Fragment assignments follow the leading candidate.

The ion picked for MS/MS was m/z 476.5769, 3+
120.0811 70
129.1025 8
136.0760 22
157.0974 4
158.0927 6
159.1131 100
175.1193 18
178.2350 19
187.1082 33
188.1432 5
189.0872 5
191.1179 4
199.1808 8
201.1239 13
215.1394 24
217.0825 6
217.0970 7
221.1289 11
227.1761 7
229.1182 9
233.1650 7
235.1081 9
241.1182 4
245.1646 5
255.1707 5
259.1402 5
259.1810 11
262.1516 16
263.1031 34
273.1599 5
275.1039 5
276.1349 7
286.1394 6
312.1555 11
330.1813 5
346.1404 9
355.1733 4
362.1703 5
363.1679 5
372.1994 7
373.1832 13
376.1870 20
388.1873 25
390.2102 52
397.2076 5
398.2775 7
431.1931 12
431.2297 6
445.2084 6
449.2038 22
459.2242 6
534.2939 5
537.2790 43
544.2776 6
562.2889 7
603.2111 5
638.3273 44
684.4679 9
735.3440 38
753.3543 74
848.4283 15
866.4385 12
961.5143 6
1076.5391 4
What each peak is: 120.0811 = Imm-F | 158.0927 = y(1)-NH3 | 159.1131 = a(2) | 175.1193 = y(1) | 187.1082 = b(2) | 189.0872 = DT-CO internal | 199.1808 = LI-CO internal | 201.1239 = DL-CO internal | 217.0825 = DT internal | 227.1761 = LI internal | 229.1182 = DL internal | 235.1081 = FD-CO internal | 262.1516 = y(2) | 263.1031 = FD internal | 276.1349 = FQ internal | 362.1703 = VFD internal | 363.1679 = FQS internal | 372.1994 = y(3)-H2O | 373.1832 = y(3)-NH3 | 376.1870 = FDL internal | 390.2102 = y(3) | 431.1931 = b(4)-H2O | 449.2038 = b(4) | 534.2939 = a(5) | 537.2790 = y(4) | 544.2776 = b(5)-H2O | 562.2889 = b(5) | 638.3273 = y(5) | 735.3440 = y(6)-H2O | 753.3543 = y(6) | 848.4283 = y(7)-H2O | 866.4385 = y(7) | 961.5143 = y(8)-H2O | 1076.5391 = y(9)-H2O
Possible identities:
* SVFDLIDTFQSR (99%)
Modifications: none
Molecular formula: C64H98N16O21
Precursor mass error: -0.3 ppm
Backbone bonds with an ion: 9 of 11
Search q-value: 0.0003
Precursor neutral mass: 1426.709 Da

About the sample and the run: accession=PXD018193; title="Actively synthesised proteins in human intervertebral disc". Derived from Homo sapiens. Sample conditions: material: nucleus pulposus; treatment: ex vivo explant culture with heavy arginine and lysine in hypoxia (1% oxygen); time: 7 days; medium: arginine- and lysine-free alpha-MEM with 10% dialysed FBS, Arg6 and Lys4. The proteins underwent trypsin digestion. Measured on Orbitrap Fusion Lumos (HCD).